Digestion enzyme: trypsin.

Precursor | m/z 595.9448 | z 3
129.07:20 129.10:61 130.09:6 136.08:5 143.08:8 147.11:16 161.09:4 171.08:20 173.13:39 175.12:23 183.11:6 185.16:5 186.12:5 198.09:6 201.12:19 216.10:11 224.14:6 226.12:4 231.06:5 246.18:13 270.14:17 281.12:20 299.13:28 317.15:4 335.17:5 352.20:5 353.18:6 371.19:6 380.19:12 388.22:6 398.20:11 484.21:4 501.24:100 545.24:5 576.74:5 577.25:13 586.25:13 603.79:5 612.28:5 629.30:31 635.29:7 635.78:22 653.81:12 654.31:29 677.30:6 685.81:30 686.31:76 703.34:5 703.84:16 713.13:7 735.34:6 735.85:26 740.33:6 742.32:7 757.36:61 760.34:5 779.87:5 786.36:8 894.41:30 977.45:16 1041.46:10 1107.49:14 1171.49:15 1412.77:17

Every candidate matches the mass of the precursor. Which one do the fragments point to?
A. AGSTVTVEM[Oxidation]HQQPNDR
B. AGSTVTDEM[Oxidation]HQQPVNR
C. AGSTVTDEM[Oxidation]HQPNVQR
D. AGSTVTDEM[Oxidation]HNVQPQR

AGSTVTVEM[Oxidation]HQQPNDR, candidate A.

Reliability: 99%
Peak annotations: b2 = 129.07, int. TV-CO = 173.13, y1 = 175.12, int. TV-H2O = 183.11, b3-H2O = 198.09, int. TV = 201.12, b3 = 216.10, int. QP = 226.12, b4-H2O = 299.13, b4 = 317.15, b5-H2O = 398.20, y4-NH3 = 484.21, y4 = 501.24, y9-H2O++ = 576.74, y5-NH3 = 612.28, y5 = 629.30, y10++ = 635.29, y11-CH4SO++ = 653.81, y11++ = 685.81, y12++ = 735.34, y6-NH3 = 740.33, y6 = 757.36, y7 = 894.41, y8 = 1041.46